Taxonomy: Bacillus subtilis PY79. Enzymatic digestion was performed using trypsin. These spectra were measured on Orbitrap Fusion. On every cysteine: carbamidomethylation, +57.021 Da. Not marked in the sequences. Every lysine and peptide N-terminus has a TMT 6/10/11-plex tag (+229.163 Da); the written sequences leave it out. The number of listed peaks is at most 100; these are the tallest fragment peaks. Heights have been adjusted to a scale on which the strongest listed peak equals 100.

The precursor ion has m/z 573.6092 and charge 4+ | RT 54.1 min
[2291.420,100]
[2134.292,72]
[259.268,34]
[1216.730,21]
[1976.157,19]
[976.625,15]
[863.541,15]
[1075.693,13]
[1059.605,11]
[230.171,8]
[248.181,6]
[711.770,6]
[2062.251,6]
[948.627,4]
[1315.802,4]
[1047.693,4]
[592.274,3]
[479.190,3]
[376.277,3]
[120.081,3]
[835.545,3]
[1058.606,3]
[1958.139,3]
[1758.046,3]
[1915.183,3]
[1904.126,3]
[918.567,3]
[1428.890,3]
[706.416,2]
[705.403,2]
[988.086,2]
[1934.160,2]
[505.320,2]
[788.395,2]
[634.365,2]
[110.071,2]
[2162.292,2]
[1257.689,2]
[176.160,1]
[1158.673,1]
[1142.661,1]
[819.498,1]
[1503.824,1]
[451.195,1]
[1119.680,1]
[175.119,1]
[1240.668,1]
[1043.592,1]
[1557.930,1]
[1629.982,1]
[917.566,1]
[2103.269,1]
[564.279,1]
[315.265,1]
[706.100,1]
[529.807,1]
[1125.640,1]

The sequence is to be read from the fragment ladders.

Precursor m/z 573.6092, charge 4+, neutral mass 2290.408 Da.

y series read C-terminus first; origin at water plus a proton (19.018):
y1 376.277: +357.259 = K(+229.16)
y2 505.320: +129.043 = E
y3 634.365: +129.045 = E
y4 705.403: +71.038 = A
y6 1119.680: +414.277 = possibly G + K(+229.16) (order not shown)
y7 1216.730: +97.050 = P
y8 1315.802: +99.072 = V
y9 1428.890: +113.088 = L/I
y10 1557.930: +129.040 = E
y11 1915.183: +357.253 = K(+229.16)
MH+ minus the last y ion: 376.23 = F with the terminal +229.16

b series, read from the N-terminus, beginning at a proton (1.007):
b? 863.541: +862.534 = a stretch that the mass alone does not identify
b? 976.625: +113.084 = L/I
b? 1075.693: +99.068 = V

From these steps alone: FKELVP<414.277>AEEK. L is written for L/I.

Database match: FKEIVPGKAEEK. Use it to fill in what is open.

414.277 = GK(tmt) (calculated 414.279)
The whole peptide comes to 2290.407 Da, against 2290.408 measured.

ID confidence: 99%
Peak identities: 120.081: immonium F, 230.171: intact tag, 376.277: y1, 505.320: y2, 634.365: y3, 705.403: y4, 835.545: a3, 863.541: b3, 948.627: a4, 976.625: b4, 1047.693: a5, 1075.693: b5, 1119.680: y6, 1216.730: y7, 1315.802: y8, 1428.890: y9, 1557.930: y10, 1915.183: y11, 2291.420: prec